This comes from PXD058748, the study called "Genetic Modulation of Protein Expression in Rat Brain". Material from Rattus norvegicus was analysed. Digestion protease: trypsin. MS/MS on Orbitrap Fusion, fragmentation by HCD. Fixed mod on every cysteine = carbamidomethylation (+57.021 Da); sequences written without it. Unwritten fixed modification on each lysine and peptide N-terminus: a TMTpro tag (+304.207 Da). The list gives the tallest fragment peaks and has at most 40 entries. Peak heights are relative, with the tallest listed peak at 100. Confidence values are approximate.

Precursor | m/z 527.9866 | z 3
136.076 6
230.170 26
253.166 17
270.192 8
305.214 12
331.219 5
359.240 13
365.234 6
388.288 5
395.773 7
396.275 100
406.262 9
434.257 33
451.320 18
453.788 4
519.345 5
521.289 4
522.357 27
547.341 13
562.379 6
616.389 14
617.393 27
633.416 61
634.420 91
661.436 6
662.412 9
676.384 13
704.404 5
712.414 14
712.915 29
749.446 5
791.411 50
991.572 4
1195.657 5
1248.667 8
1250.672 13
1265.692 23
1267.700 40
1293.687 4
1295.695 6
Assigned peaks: 451.320 y1 +K; 522.357 y2 +A; 396.275 y4^2+ +LR; 453.788 y5^2+ +D; 434.257 b1 +E; 547.341 b2 +I; 676.384 b3 +E; 791.411 b4 +D; 253.166 y2-NH3^2+; 661.436 y3-NH3; 331.219 y3-NH3^2+; 406.262 a1; 519.345 a2; 305.214 intact tag
Top candidate: EIEDLRAK (prob. 99%)
Molecular formula: C57[13C]14H122N14[15N]4O21; Calculated monoisotopic mass: 1580.9383 Da; Precursor mass error: -0.2 ppm; Bonds covered: 6 of 7; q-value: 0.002; Precursor neutral mass: 1580.938 Da